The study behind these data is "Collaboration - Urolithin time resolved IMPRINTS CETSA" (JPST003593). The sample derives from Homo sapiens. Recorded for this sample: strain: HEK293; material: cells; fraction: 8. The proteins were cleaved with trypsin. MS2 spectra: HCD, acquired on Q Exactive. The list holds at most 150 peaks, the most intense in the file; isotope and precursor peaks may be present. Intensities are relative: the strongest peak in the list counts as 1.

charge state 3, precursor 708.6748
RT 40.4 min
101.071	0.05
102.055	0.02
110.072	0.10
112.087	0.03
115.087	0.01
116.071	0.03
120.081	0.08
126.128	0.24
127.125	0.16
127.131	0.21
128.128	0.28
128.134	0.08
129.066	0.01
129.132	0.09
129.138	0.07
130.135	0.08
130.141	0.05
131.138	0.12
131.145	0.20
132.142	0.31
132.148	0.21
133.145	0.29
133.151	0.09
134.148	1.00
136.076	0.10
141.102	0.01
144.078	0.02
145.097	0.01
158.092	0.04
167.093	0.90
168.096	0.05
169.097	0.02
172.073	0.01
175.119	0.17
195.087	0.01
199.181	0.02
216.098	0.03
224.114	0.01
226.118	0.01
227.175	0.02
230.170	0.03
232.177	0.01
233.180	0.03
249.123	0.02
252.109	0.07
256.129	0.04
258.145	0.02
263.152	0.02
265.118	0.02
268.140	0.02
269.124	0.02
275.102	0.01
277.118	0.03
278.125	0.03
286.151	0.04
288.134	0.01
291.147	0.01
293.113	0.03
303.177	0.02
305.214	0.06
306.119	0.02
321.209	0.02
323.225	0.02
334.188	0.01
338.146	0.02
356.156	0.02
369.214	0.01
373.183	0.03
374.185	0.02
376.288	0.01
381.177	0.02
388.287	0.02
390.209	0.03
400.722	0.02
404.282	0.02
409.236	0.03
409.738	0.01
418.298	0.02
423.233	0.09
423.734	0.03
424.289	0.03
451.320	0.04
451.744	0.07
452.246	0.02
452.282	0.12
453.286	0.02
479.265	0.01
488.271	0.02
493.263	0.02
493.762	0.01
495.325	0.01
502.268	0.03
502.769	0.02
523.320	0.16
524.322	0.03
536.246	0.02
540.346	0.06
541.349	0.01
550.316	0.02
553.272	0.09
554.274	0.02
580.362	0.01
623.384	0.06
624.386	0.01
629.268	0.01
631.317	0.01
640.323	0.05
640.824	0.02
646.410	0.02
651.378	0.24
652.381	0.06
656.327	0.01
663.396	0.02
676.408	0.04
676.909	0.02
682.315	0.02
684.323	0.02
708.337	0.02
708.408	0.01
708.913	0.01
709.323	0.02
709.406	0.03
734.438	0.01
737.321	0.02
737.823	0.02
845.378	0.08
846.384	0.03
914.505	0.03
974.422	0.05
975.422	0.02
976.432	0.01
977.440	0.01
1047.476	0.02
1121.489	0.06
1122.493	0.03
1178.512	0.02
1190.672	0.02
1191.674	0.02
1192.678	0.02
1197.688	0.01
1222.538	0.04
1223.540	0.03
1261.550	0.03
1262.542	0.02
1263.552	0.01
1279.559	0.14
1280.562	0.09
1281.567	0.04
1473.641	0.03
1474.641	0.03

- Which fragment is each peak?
  y1 +R at 175.119 | y2 +Q at 303.177 | y3 +S at 390.209 | y4 +Y at 553.272 | y5 +E at 682.315 | y6 +Y at 845.378 | y7 +E at 974.422 | y8 +F at 1121.489 | y9 +T at 1222.538 | y10 +G at 1279.559 | y11 +H(+57.02) at 1473.641 | y11++ at 737.321 | b1 +(+304.21)-F at 452.282 | b2 +A at 523.320 | b3 +Q at 651.378 | b4++ +H(+57.02) at 423.233 | b5++ +G at 451.744 | b6++ +T at 502.268 | b8++ +FE at 640.323 | y1-NH3 at 158.092 | y2-NH3 at 286.151 | y3-NH3 at 373.183 | y4-NH3 at 536.246 | y10-H2O at 1261.550 | b6-H2O++ at 493.263 | b8-H2O++ at 631.317 | a1 at 424.289 | a2 at 495.325 | a3 at 623.384 | internal SQ at 216.098 | internal H(+57.02)G-CO at 224.114 | internal TF at 249.123 | internal H(+57.02)G at 252.109 | internal EY-CO at 265.118 | internal EY-H2O at 275.102 | internal FE at 277.118 | internal EY at 293.113 | Imm-Q at 101.071 | Imm-E at 102.055 | Imm-H at 110.072 | Imm-R-NH3 at 112.087 | Imm-F at 120.081 | Imm-Y at 136.076 | whole tag at 305.214 | tag reporter at 126.128 | tag reporter at 127.125 | tag reporter at 127.131 | tag reporter at 128.128 | tag reporter at 128.134 | tag reporter at 129.132 | tag reporter at 129.138 | tag reporter at 130.135 | tag reporter at 130.141 | tag reporter at 131.138 | tag reporter at 131.145 | tag reporter at 132.142 | tag reporter at 132.148 | tag reporter at 133.145 | tag reporter at 133.151 | tag reporter at 134.148 | b4++ isotope at 423.734 | b5++ isotope at 452.246 | b1 isotope at 453.286 | b6-H2O++ isotope at 493.762 | b6++ isotope at 502.769 | b2 isotope at 524.322 | y4 isotope at 554.274 | a3 isotope at 624.386 | b8++ isotope at 640.824 | b3 isotope at 652.381 | y11++ isotope at 737.823 | y6 isotope at 846.384 | y7 isotope at 975.422 | y7 2nd isotope at 976.432 | y7 3rd isotope at 977.440 | y8 isotope at 1122.493 | y9 isotope at 1223.540 | y10-H2O isotope at 1262.542 | y10-H2O 2nd isotope at 1263.552 | y10 isotope at 1280.562 | y10 2nd isotope at 1281.567 | y11 isotope at 1474.641

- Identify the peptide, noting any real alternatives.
  (+304.21)-FAQH(+57.02)GTFEYEYSQR (90%)

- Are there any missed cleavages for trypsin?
  No missed sites.